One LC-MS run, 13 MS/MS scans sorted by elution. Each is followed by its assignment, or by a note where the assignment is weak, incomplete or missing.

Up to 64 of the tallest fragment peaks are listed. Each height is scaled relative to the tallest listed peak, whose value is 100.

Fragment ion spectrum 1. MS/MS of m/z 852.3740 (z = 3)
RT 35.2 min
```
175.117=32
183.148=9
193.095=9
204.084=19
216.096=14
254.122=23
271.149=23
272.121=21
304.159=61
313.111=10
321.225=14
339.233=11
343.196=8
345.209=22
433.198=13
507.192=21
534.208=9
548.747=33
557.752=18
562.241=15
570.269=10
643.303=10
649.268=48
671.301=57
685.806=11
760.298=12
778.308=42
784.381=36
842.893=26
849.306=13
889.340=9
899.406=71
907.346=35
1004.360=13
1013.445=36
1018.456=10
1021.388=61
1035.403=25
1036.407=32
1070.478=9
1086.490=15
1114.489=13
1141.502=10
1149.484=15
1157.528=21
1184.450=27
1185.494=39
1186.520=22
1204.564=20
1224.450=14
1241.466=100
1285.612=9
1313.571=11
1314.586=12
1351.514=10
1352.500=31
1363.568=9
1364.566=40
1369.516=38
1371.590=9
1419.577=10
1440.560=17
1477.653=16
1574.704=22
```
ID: NRPSSELDNTAQGYNEESEEER isolated at M+1
How sure: 0.99
Annotated peaks: y10 = 1241.47, b8 = 899.41, y8 = 1021.39, y2 = 304.16, b6 = 671.30, y5 = 649.27, y6 = 778.31, y11 = 1369.52, b7 = 784.38, b9 = 1013.45, y7 = 907.35, b10-18^2+ = 548.75, y1 = 175.12, y11-17 = 1352.50, y9 = 1184.45, b2 = 271.15, b2-17 = 254.12, PSS internal = 272.12, b10^2+ = 557.75, y12 = 1440.56, y4 = 562.24, y10-17 = 1224.45, NT internal = 216.10, y8-17 = 1004.36, y3 = 433.20, b10 = 1114.49, y6-18 = 760.30, b12 isotope = 1314.59, b13^2+ = 685.81, b12 = 1313.57, a6 = 643.30, y11-18 = 1351.51, y7-18 = 889.34

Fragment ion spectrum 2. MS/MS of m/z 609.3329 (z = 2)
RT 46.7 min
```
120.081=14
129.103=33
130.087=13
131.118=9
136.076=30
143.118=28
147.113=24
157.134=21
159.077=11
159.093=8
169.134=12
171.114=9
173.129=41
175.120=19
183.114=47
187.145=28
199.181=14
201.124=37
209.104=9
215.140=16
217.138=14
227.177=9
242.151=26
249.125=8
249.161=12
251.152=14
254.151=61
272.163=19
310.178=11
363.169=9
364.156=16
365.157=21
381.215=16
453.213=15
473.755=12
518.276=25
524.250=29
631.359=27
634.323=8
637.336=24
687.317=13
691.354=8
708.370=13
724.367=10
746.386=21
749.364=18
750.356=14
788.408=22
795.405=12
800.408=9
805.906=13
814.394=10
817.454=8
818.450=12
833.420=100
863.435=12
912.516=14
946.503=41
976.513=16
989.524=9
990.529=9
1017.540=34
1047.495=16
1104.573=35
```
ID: LSALSDLHAYK
How sure: 0.99
Annotated peaks: y7 = 833.42, b3-18 = 254.15, b2-18 = 183.11, y8 = 946.50, a2 = 173.13, b2 = 201.12, y10 = 1104.57, y9 = 1017.54, y1-18 = 129.10, Imm-Y = 136.08, y5 = 631.36, y4 = 518.28, y1 = 147.11, y6 = 746.39, b3 = 272.16, y3 = 381.22, SDLH internal = 453.21, LH internal = 251.15, y1-17 = 130.09, y8^2+ = 473.76, y2 = 310.18, SA internal = 159.08, HA internal = 209.10

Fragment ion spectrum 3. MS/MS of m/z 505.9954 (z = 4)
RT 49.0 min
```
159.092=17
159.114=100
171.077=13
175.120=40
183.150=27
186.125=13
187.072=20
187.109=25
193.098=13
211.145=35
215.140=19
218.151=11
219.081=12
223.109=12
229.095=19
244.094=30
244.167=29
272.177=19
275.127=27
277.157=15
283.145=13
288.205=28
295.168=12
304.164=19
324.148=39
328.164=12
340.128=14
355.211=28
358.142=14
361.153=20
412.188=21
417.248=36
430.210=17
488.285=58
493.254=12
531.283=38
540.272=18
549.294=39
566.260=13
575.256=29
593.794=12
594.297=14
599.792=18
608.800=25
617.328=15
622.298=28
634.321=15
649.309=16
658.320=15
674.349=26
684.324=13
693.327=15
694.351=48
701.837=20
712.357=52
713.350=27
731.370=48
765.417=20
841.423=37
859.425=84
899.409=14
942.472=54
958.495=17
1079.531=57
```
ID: SVADGYLENNVFYGHHAK
How sure: 0.99
Annotated peaks: a2 = 159.11, y7 = 859.43, y6 = 712.36, y5 = 549.29, ADG internal = 244.09, y3 = 355.21, b2 = 187.11, b5-18 = 412.19, y8 = 958.50, y11-18^2+ = 649.31, y11^2+ = 658.32, y10^2+ isotope = 594.30, y10^2+ = 593.79, NNV internal = 328.16, y2 = 218.15

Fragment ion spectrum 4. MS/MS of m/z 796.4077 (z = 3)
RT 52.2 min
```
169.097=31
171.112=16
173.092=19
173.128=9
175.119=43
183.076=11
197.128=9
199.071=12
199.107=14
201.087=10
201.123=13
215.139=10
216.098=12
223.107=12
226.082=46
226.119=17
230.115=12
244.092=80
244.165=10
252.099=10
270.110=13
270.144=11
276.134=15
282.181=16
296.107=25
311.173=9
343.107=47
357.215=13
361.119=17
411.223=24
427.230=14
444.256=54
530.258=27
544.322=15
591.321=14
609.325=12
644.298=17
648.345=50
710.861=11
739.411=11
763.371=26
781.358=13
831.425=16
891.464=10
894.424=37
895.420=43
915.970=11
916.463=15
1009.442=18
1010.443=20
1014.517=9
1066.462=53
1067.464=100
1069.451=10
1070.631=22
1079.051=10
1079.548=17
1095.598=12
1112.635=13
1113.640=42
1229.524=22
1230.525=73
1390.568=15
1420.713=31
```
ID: TQELNTLRDENAGLTADLQQR isolated at M+1
How sure: 0.45
Alternative assignments: none of these [0.55]
Annotated peaks: y1 = 175.12, y19^2+ isotope = 1079.55, y7 = 831.43, y4 = 544.32, b2 = 230.12, y19^2+ = 1079.05, y18^2+ = 1014.52

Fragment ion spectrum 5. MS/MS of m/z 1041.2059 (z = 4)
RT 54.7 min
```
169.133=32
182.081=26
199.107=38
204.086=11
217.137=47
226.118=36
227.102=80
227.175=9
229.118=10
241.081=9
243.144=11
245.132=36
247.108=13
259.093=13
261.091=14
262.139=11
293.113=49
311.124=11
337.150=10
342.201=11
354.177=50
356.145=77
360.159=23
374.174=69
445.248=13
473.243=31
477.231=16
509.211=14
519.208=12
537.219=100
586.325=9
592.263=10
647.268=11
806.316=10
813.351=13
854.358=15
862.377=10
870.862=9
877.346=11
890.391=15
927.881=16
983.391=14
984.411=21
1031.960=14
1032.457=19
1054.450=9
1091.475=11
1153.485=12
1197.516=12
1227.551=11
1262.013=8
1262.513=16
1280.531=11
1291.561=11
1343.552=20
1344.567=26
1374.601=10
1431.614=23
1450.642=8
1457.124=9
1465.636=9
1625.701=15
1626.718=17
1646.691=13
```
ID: LMEVLYASEEHEGHPEEPEAEEQVHDQ[Deamidated]QPQQPEEY
How sure: 0.30
Alternative assignments: LMEVLYASEEHEGHPEEPEAEEQVHDQQ[Deamidated]PQQPEEY [0.30]; LMEVLYASEEHEGHPEEPEAEEQVHDQQPQQPEEY isolated at M+1 [0.20]; none of these [0.20]
Annotated peaks (best match): y4 = 537.22, PEE internal = 356.15, b3 = 374.17, QPQ internal = 354.18, y2-18 = 293.11, a2 = 217.14, b2 = 245.13, b4 = 473.24, y1 = 182.08, MEV internal = 360.16, y13 = 1626.72, y10 = 1262.51, y7 = 890.39, b14 = 1625.70, a4 = 445.25, y4-18 = 519.21, y2 = 311.12, y18^2+ = 1091.48, EVL internal = 342.20, y5-18 = 647.27, b5 = 586.33, b25^2+ = 1450.64

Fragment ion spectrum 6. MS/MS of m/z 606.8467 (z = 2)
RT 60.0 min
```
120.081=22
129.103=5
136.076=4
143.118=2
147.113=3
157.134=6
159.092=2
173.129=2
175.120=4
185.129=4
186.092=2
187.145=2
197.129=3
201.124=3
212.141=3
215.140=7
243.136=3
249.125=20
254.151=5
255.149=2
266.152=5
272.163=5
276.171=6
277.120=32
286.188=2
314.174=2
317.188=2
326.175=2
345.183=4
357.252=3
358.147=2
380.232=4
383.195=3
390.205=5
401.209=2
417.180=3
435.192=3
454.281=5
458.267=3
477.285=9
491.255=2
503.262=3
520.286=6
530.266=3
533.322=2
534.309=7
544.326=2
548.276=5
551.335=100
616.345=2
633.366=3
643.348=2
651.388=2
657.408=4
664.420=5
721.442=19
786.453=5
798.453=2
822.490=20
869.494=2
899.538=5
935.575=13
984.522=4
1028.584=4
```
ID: ALELELQQLR
How sure: 0.70
Alternative assignments: none of these [0.30]
Annotated peaks: a2 = 157.13, y6 = 786.45, y7 = 899.54, y5 = 657.41, y8 = 1028.58, b2 = 185.13, y1 = 175.12, y4 = 544.33, b3 = 314.17

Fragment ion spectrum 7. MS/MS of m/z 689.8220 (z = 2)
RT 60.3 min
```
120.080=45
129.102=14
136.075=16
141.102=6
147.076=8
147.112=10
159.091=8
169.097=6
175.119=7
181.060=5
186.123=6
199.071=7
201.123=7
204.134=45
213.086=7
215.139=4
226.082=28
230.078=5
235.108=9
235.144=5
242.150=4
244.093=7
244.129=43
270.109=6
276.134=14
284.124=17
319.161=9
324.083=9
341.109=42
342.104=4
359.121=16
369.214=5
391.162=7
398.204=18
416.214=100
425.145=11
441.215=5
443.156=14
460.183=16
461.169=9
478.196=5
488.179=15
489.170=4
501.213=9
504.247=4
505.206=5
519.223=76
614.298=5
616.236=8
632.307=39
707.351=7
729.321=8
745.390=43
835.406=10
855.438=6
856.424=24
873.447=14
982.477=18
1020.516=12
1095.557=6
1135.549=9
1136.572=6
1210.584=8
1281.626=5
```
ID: ENDFQLLCPDGK
How sure: 0.99
Annotated peaks: y4 = 416.21, y5 = 519.22, y2 = 204.13, Imm-F = 120.08, y7 = 745.39, b3-18 = 341.11, y6 = 632.31, b2-18 = 226.08, y8-17 = 856.42, y4-18 = 398.20, b3 = 359.12, b4-18 = 488.18, FQ internal = 276.13, y1-18 = 129.10, y8 = 873.45, y9 = 1020.52, y1 = 147.11, y3 = 319.16, y5-18 = 501.21, y10 = 1135.55, b5-18 = 616.24, b6-18 = 729.32, b2 = 244.09, PD internal = 213.09, DFQ internal = 391.16, y2-18 = 186.12, y8-18 = 855.44, PDG internal = 270.11, y6-18 = 614.30, NDFQ internal = 505.21, ND internal = 230.08, DFQL internal = 504.25, QL internal = 242.15

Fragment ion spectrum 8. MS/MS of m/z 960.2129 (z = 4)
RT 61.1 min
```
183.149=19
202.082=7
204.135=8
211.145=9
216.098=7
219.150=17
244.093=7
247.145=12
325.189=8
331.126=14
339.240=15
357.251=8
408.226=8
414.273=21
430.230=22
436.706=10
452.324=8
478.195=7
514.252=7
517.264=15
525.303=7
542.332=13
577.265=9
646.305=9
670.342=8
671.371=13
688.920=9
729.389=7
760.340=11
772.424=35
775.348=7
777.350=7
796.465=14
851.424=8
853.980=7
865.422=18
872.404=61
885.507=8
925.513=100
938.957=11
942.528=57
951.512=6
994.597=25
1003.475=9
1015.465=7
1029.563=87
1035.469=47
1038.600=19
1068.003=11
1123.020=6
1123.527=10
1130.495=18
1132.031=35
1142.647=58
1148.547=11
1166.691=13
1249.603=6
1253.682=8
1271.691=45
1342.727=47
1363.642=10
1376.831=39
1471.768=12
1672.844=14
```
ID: RYGHGVSEEDKGFGPIFEEQPINTIYPEESPEGK isolated at M+2
How sure: 0.99
Annotated peaks: y8 = 872.40, y9 = 1035.47, b20^2+ = 1132.03, y4 = 430.23, b16^2+ = 865.42, b10 = 1130.50, y5 = 517.26, b17^2+ = 938.96, b19^2+ = 1068.00, y10 = 1148.55, y12 = 1363.64, y8^2+ = 436.71, b20-17^2+ = 1123.53, b18^2+ = 1003.48, y6 = 646.31, y15^2+ = 851.42, PIN internal = 325.19, b6 = 670.34, y2 = 204.14, b9 = 1015.47, y7 = 775.35, b4 = 514.25, y11 = 1249.60, b20-18^2+ = 1123.02

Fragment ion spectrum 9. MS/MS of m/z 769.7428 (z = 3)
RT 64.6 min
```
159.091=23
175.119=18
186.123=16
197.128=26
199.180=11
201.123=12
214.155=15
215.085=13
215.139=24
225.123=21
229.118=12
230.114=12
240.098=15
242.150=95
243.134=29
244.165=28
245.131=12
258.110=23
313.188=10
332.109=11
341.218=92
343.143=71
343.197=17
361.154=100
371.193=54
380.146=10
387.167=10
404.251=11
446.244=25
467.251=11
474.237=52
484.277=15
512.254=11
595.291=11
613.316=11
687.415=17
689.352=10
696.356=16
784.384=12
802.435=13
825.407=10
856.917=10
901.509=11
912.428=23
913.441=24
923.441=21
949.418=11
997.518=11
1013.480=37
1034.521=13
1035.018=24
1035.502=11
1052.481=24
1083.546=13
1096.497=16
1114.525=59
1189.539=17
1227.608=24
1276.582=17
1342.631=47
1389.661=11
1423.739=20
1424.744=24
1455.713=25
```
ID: AAVAWEAGKPLCIEEVEVAPPK
How sure: 0.60
Alternative assignments: none of these [0.40]
Annotated peaks: b3 = 242.15, y3 = 341.22, y2 = 244.17, y13 isotope = 1424.74, Imm-W = 159.09, EAG internal = 258.11, y13 = 1423.74, a3 = 214.16, EAG-18 internal = 240.10, y9 = 997.52, b4 = 313.19, AWE internal = 387.17

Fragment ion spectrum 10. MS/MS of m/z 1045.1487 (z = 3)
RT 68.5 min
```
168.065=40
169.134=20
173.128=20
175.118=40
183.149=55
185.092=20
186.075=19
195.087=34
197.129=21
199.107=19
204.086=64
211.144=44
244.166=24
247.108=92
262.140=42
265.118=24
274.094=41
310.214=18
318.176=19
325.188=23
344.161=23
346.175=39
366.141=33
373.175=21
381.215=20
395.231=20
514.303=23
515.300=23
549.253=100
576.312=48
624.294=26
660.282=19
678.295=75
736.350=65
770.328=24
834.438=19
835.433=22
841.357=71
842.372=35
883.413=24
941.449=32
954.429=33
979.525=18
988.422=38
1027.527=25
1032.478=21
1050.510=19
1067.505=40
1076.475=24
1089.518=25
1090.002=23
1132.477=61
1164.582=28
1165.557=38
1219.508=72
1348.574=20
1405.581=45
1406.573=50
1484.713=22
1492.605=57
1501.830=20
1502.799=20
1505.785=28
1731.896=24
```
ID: YTVPLPSPVQDSENLSGESGSFYEGTEDK isolated at M+1
How sure: 0.90
Annotated peaks: y5 = 549.25, b2-18 = 247.11, y6 = 678.30, y11 = 1219.51, y7 = 841.36, y10 = 1132.48, y14 = 1492.61, y13 isotope = 1406.57, y13 = 1405.58, y2 = 262.14, b3-18 = 346.18, y8 = 988.42, b2 = 265.12, PVQ internal = 325.19, y3-18 = 373.18, PSPV internal = 381.22, PLPS internal = 395.23, y6-18 = 660.28, VPL internal = 310.21

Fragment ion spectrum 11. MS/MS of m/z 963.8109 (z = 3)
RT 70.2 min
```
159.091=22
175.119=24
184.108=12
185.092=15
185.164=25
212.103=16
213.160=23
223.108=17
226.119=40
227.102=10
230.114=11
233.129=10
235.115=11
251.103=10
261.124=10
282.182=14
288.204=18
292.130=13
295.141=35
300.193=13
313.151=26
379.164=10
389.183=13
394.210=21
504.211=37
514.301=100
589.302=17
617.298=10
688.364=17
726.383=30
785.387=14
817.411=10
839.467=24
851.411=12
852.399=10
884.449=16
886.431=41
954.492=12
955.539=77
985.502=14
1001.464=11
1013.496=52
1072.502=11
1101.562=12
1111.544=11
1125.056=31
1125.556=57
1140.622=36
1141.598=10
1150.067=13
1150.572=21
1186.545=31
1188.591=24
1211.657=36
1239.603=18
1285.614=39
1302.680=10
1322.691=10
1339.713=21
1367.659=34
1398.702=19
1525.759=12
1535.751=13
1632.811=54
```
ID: QTPQSVPYQDLPHLVNADGQYLFCR
How sure: 0.90
Annotated peaks: y19^2+ isotope = 1125.56, y14 = 1632.81, y7 = 886.43, y11 = 1285.61, PYQD internal = 504.21, PQS-18 internal = 295.14, y10 = 1186.55, y19^2+ = 1125.06, PQS internal = 313.15, y1 = 175.12, y12 = 1398.70, b11-18 = 1239.60, b2-18 = 212.10, PYQ internal = 389.18, y13 = 1535.75, b2 = 230.11, y9 = 1072.50, y8 = 1001.46, PYQDL internal = 617.30

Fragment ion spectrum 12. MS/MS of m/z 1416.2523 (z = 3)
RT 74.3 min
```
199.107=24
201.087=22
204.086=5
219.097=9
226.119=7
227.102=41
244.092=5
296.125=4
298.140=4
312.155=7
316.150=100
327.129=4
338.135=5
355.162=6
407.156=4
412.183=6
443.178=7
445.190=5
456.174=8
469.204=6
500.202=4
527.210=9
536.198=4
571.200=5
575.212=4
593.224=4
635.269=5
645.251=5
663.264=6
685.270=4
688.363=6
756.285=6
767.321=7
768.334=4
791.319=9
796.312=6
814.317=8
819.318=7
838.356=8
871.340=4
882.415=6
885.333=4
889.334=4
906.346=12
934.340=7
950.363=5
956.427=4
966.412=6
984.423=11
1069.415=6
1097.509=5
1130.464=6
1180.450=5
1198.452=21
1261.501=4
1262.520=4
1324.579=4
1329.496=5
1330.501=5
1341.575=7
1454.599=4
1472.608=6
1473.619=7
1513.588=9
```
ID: SEEGGPQEGILEDMPVDPDNEAYEMPSEEGYQDYEPEA isolated at M+1
How sure: 0.85
Alternative assignments: none of these [0.15]
Annotated peaks: y3 = 316.15, y2-18 = 201.09, b10 = 984.42, y13 = 1513.59, PDNEA internal = 527.21, y2 = 219.10, b8 = 814.32, PDNE internal = 456.17, b13 = 1341.58, PSEE internal = 443.18, PVD internal = 312.16, b14 isotope = 1473.62, b10-18 = 966.41, GPQE internal = 412.18, PQE internal = 355.16, b8-18 = 796.31, PSEEGY internal = 663.26, b14 = 1472.61, b11 = 1097.51, EGG internal = 244.09, y11 isotope = 1330.50, y11 = 1329.50, y4 = 445.19, QDYE internal = 536.20, b14-18 = 1454.60, y3-18 = 298.14, b7 = 685.27, a10 = 956.43, b9 = 871.34, YQD internal = 407.16, PDN internal = 327.13

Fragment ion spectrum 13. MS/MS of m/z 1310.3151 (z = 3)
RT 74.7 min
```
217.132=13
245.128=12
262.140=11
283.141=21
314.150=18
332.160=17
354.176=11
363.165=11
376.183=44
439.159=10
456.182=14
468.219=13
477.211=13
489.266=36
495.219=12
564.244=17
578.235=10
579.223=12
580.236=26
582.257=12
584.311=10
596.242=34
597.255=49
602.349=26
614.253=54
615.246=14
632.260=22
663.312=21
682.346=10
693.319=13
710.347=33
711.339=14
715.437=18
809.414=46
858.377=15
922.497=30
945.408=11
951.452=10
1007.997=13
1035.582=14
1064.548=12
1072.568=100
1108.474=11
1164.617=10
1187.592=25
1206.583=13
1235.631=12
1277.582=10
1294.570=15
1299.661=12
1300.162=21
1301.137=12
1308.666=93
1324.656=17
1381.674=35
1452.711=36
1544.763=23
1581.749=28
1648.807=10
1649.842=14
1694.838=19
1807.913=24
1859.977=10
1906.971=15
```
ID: SGGSGQGTPFSYSVPGQANEIVLLEAGHDPMELLINDK isolated at M+1
How sure: 0.90
Annotated peaks: y9 = 1072.57, y24^2+ = 1308.67, b8-18 = 614.25, y3 = 376.18, y13 = 1452.71, y4 = 489.27, y12 = 1381.67, y14 = 1581.75, y5 = 602.35, y10 = 1187.59, y16 = 1807.91, b8 = 632.26, PGQ internal = 283.14, y24-17^2+ = 1300.16, y15 = 1694.84, y6 = 715.44, PFS-18 internal = 314.15, y11 = 1324.66, PFS internal = 332.16, y17 = 1906.97, b14-18 = 1294.57, b10-18 = 858.38, b6-18 = 456.18, PGQAN internal = 468.22, PF-28 internal = 217.13, PFSYS internal = 582.26, PFSY internal = 495.22, y24-18^2+ = 1299.66, PF internal = 245.13, PGQA internal = 354.18, y2 = 262.14, b11-18 = 945.41, b12-18 = 1108.47, y12-18^2+ = 682.35, PMELL internal = 584.31, y30^2+ = 1648.81

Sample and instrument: Biological source: Zalophus californianus. Conditions of this sample: material: cerebrospinal fluid; setting: stranded animals in rehabilitation, collected post-mortem. Cleavage enzyme: trypsin. Tandem mass spectra were obtained on Orbitrap Fusion Lumos.